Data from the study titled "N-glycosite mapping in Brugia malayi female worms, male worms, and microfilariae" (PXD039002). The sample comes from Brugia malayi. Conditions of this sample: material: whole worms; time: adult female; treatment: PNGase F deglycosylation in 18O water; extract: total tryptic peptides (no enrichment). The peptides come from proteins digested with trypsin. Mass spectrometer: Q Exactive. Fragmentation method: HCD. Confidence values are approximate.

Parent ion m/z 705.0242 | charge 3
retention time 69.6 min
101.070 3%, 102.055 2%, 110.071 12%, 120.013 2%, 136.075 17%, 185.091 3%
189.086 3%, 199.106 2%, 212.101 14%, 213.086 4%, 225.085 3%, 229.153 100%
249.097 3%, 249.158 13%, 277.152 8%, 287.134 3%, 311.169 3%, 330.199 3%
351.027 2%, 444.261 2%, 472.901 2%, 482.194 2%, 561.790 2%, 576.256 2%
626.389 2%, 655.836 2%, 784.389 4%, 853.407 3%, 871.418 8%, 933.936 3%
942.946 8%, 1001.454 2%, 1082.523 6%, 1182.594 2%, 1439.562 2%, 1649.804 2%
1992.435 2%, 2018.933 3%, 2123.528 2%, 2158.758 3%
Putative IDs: {"YLLEHGASPNVQTSTGQTPL": "probable, 90%"}
Modified residues: none
Precursor error: +1.0 ppm
Backbone bonds with an ion: 6 of 19
Neutral mass: 2112.051 Da
Residues whose order the peaks leave open: Y1-L2, L3-A7, P9-N10, V11-Q17, P19-L20
Assignments: 101.070 is imm(Q), 102.055 is imm(E), 110.071 is imm(H), 136.075 is imm(Y), 185.091 is internal SP, 189.086 is internal TS, 199.106 is internal TP, 212.101 is internal PN, 229.153 is y2, 249.158 is a2, 277.152 is b2, 287.134 is internal TGQ, 311.169 is internal PNV, 330.199 is y3, 784.389 is b7, 853.407 is b8-H2O, 871.418 is b8, 933.936 is b18-H2O++, 942.946 is b18++, 1082.523 is b10